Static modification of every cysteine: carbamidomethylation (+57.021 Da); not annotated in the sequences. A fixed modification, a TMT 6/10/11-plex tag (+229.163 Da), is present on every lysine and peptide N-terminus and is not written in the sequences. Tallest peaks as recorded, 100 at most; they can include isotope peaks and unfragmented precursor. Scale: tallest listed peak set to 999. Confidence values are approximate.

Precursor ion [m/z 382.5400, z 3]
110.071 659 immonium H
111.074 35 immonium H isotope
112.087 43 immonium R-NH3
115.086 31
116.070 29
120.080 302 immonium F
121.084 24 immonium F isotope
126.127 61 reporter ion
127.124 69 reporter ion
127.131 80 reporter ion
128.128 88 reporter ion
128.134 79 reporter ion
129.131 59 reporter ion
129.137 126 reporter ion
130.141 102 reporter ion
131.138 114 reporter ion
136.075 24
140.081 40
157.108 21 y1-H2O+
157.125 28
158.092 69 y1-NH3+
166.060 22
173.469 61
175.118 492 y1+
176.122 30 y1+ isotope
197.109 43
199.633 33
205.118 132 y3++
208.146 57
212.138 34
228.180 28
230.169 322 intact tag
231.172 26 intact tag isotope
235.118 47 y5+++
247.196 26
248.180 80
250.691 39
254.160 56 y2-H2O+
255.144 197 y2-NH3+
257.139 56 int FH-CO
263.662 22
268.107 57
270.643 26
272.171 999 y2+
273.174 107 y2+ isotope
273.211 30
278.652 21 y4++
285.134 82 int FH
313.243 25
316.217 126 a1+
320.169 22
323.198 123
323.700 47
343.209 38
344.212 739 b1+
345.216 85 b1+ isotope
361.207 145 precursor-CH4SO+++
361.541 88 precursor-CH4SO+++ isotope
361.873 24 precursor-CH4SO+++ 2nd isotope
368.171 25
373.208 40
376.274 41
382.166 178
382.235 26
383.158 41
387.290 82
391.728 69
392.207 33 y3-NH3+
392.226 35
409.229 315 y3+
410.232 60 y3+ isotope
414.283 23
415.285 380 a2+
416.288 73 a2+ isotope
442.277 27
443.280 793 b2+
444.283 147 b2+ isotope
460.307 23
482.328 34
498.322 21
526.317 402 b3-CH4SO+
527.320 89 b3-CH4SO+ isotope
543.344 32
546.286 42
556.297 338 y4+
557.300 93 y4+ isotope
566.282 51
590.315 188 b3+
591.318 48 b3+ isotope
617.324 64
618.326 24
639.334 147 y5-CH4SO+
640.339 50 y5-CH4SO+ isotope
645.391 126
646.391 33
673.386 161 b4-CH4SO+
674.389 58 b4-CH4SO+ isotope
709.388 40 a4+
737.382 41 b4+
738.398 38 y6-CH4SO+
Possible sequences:
1. NVM(+15.99)FHPR (confidence 99%)
PTMs: oxidation on M3 | Calculated monoisotopic mass: 1144.6014 Da | Precursor error: -2.8 ppm | Bond coverage: 6 of 6 | Source protein: T-complex protein 1 subunit gamma (CTHT_0002430, G0RZC0) | Residues: 422-428 | Taxon: Chaetomium thermophilum | Neutral mass: 1144.598 Da | Order taken from the database: none

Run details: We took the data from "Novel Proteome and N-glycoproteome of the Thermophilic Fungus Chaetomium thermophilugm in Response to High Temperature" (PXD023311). The sample was prepared from Thermochaetoides thermophila. The study asks how the thermophilic fungus Chaetomium thermophilum adapts to high temperature. Mycelia grown for 3 days at the minimum, optimum and maximum growth temperatures (30, 50 and 55 °C) were compared by TMT-labelled quantitative proteomics and HILIC-enriched N-glycoproteomics. The sample: strain: CGMCC 3.17990; material: mycelium; medium: CCM medium; time: 3 days growth; temperature: 30, 50 and 55 °C mixed in one TMT set; fraction: 10. Proteins were cut into peptides with trypsin. Spectra were recorded on Q Exactive Plus using HCD fragmentation.